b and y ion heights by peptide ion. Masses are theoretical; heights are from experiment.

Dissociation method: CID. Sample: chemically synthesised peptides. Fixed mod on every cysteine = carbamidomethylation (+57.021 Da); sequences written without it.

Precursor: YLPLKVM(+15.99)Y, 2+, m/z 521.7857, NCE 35
182.081: 4 y_1
277.155: 32 b_2
383.712: 100 y_6^2
431.249: 2 b_7^2
556.280: 1 y_4
669.364: 1 y_5
766.417: 81 y_6
861.490: 3 b_7

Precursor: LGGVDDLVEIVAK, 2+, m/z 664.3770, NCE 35
218.150: 7 y_2
228.134: 7 b_3
317.218: 14 y_3
327.203: 10 b_4
329.710: 3 y_6^2
430.302: 21 y_4
442.230: 12 b_5
443.766: 3 y_8^2
550.814: 1 y_10^2
557.257: 8 b_6
559.345: 35 y_5
579.324: 4 y_11^2
607.835: 7 y_12^2
658.413: 2 y_6
670.341: 6 b_7
769.409: 10 b_8
771.497: 21 y_7
886.524: 34 y_8
898.452: 9 b_9
1001.551: 100 y_9
1011.536: 12 b_10
1100.620: 7 y_10
1110.604: 13 b_11
1157.641: 14 y_11
1181.641: 4 b_12
1214.663: 13 y_12

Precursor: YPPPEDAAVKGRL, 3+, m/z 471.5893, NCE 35
261.123: 11 b_2
358.176: 10 b_3
415.248: 2 y_8^2
528.296: 8 y_10^2
576.822: 100 y_11^2
625.349: 5 y_12^2
699.298: 2 b_6

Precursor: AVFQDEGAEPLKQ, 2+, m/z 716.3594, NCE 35
275.171: 14 y_2
318.181: 2 b_3
388.255: 1 y_3
446.240: 2 b_4
485.308: 100 y_4
557.772: 4 y_10^2
561.267: 6 b_5
614.351: 20 y_5
631.307: 97 y_11^2
643.325: 6 b_12^2
680.841: 2 y_12^2
685.388: 6 y_6
690.309: 8 b_6
742.409: 15 y_7
747.331: 2 b_7
818.368: 14 b_8
871.452: 11 y_8
947.411: 83 b_9
986.479: 22 y_9
1044.463: 1 b_10
1114.537: 9 y_10
1157.547: 33 b_11
1261.606: 8 y_11
1285.642: 27 b_12

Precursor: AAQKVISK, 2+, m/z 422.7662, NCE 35
143.081: 24 b_2
147.113: 33 y_1
200.121: 16 b_4^2
223.652: 2 y_4^2
234.145: 44 y_2
271.140: 13 b_3
287.700: 4 y_5^2
347.229: 38 y_3
349.713: 4 b_7^2
351.729: 47 y_6^2
387.248: 100 y_7^2
399.235: 27 b_4
446.297: 73 y_4
498.303: 40 b_5
574.392: 76 y_5
611.388: 49 b_6
698.420: 33 b_7
702.451: 56 y_6
773.488: 2 y_7

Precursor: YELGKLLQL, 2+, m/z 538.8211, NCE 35
260.160: 8 y_2
293.113: 69 b_2
373.245: 3 y_3
392.768: 2 y_7^2
406.197: 18 b_3
409.245: 1 b_7^2
457.289: 1 y_8^2
463.219: 3 b_4
473.274: 46 b_8^2
486.329: 5 y_4
591.314: 8 b_5
614.424: 3 y_5
671.445: 37 y_6
704.398: 6 b_6
784.529: 100 y_7
817.482: 30 b_7
913.572: 2 y_8
945.540: 13 b_8

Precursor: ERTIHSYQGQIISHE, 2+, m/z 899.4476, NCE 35
285.119: 15 y_2
286.151: 3 b_2
372.151: 39 y_3
387.199: 3 b_3
456.233: 4 y_8^2
485.235: 19 y_4
500.283: 10 b_4
508.251: 2 b_8^2
536.762: 3 b_9^2
598.320: 13 y_5
600.791: 29 b_10^2
637.342: 31 b_5
649.810: 3 y_11^2
657.333: 25 b_11^2
706.352: 6 y_12^2
713.875: 18 b_12^2
724.374: 11 b_6
726.378: 4 y_6
757.392: 18 b_13^2
783.400: 27 y_7
825.921: 95 b_14^2
834.926: 100 y_14^2
887.437: 9 b_7
911.458: 3 y_8
1015.496: 33 b_8
1072.517: 8 b_9
1074.521: 13 y_9
1161.553: 33 y_10
1200.576: 22 b_10
1298.612: 19 y_11
1313.660: 43 b_11
1411.696: 4 y_12
1426.744: 92 b_12
1512.744: 7 y_13
1513.776: 29 b_13

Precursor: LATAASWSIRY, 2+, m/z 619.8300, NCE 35
185.128: 3 b_2
286.176: 4 b_3
338.182: 21 y_2
357.213: 6 b_4
362.692: 2 y_5^2
406.208: 2 y_6^2
428.250: 11 b_5
441.727: 1 y_7^2
451.266: 13 y_3
477.246: 2 y_8^2
515.282: 12 b_6
527.769: 13 y_9^2
529.293: 100 b_10^2
538.298: 29 y_4
563.288: 18 y_10^2
701.362: 8 b_7
724.378: 23 y_5
788.394: 5 b_8
811.410: 45 y_6
882.447: 22 y_7
901.478: 4 b_9
953.484: 10 y_8
1054.532: 10 y_9
1057.579: 10 b_10
1125.569: 1 y_10

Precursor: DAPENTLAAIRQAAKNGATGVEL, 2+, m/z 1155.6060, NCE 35
518.282: 1 y_5
628.257: 4 b_6
646.341: 1 y_7
741.341: 3 b_7
760.384: 3 y_8
775.918: 2 b_15^2
785.439: 2 y_16^2
812.378: 3 b_8
832.939: 3 b_16^2
841.981: 1 y_17^2
861.450: 1 b_17^2
883.416: 4 b_9
888.479: 9 y_9
892.505: 2 y_18^2
896.969: 2 b_18^2
947.492: 2 b_19^2
949.526: 9 y_19^2
959.516: 9 y_10
996.500: 5 b_10
1014.048: 2 y_20^2
1025.537: 6 b_21^2
1030.553: 2 y_11
1062.574: 32 y_21^2
1090.059: 30 b_22^2
1098.093: 100 y_22^2
1280.659: 5 b_12
1314.712: 12 y_13
1351.696: 12 b_13
1422.734: 15 b_14
1427.797: 6 y_14
1498.834: 7 y_15
1550.828: 14 b_15
1569.871: 7 y_16
1664.871: 3 b_16
1682.955: 2 y_17
1721.893: 1 b_17
1792.930: 2 b_18